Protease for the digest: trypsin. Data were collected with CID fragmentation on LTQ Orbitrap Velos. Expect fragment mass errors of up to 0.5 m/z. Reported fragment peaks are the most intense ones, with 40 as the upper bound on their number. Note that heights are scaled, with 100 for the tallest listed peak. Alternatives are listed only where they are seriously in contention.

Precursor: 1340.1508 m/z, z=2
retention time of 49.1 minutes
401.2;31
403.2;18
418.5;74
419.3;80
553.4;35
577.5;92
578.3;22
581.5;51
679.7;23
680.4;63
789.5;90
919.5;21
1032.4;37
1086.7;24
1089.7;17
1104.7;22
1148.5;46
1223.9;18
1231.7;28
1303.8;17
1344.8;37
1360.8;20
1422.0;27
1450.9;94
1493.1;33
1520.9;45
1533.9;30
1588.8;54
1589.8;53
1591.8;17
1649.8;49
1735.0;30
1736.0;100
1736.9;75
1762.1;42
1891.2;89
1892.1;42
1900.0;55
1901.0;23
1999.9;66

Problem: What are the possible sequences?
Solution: [iTRAQ8plex]-LYVTYFGGDEAAGLEPDLEC[Carbamidomethyl]R [99%]

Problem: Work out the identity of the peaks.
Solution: 577.5 -> y4, 789.5 -> y6, 1588.8 -> y15, 1736.0 -> y16, 1999.9 -> y18, 418.5 -> b1, 581.5 -> b2, 1520.9 -> b11, 1591.8 -> b12, 1762.1 -> b14, 1303.8 -> b9-17, 553.4 -> a2, 680.4 -> y12^2+ or b3, 578.3 -> y4 M+1, 1589.8 -> y15 M+1, 1736.9 -> y16 M+1

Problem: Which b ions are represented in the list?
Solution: b1, b2, b11, b12 and b14.

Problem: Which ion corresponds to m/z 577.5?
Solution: Ion: y4. m/z: 577.5. Corresponds to the last 4 residues (LECR), charge 1+.

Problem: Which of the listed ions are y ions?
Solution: y4, y6, y15, y16 and y18.

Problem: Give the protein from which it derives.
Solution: Alanine--tRNA ligase, cytoplasmic (Aars1, P50475, Rattus norvegicus), residues 133 to 153.